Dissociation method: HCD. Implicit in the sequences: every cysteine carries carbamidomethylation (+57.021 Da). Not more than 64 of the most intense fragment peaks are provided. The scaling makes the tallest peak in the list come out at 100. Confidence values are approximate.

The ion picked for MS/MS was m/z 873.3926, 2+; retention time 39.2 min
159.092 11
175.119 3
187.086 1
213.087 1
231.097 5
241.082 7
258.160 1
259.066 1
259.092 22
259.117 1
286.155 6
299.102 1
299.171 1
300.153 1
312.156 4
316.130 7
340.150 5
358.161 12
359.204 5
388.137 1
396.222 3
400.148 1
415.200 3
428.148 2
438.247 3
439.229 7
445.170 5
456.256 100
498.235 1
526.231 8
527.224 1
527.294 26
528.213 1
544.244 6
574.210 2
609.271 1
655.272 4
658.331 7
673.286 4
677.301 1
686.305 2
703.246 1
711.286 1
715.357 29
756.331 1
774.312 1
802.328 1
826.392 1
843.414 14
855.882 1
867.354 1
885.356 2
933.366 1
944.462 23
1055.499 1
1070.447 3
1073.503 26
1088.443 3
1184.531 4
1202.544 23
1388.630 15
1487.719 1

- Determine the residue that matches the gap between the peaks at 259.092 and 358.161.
  The match is valine (V): gap 99.069, residue mass 99.068.

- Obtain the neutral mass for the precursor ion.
  Evaluating 2 × (m/z − 1.00728) gives 1744.771 Da.

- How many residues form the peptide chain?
  Residue count: 15.

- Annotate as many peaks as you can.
  175.12 is y1 +R, 359.20 is y3 +PS, 456.26 is y4 +P, 527.29 is y5 +A, 658.33 is y6 +M, 715.36 is y7 +G, 843.41 is y8 +Q, 944.46 is y9 +T, 1073.50 is y10 +E, 1202.54 is y11 +E, 1388.63 is y12 +W, 259.09 is b2 +Q(deam)E, 358.16 is b3 +V, 544.24 is b4 +W, 673.29 is b5 +E, 802.33 is b6 +E, 1088.44 is b9 +TQG, 438.25 is y4-H2O, 439.23 is y4-NH3, 826.39 is y8-NH3, 1055.50 is y10-H2O, 1184.53 is y11-H2O, 686.31 is y12-NH3++, 241.08 is b2-H2O, 340.15 is b3-H2O, 526.23 is b4-H2O, 655.27 is b5-H2O, 885.36 is b7-H2O, 1070.45 is b9-H2O, 231.10 is a2, 258.16 is int(VW-CO), 286.16 is int(VW), 316.13 is int(WE), 415.20 is int(EVW), 445.17 is int(WEE), 159.09 is imm(W)

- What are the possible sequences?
  Q(deam)EVWEETQGMAPPSR
Probability: 99%

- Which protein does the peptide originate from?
  HAUS augmin-like complex subunit 8 (HAUS8, Q9BT25), residues 331 to 345.

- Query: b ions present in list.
  b2, b3, b4, b5, b6 and b9.

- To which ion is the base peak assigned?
  m/z 456.256: y4, the last 4 residues (PPSR), charge 1+.

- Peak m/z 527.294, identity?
  The peak at m/z 527.294 is assigned to y5, which represents the last 5 residues (APPSR), charge 1+.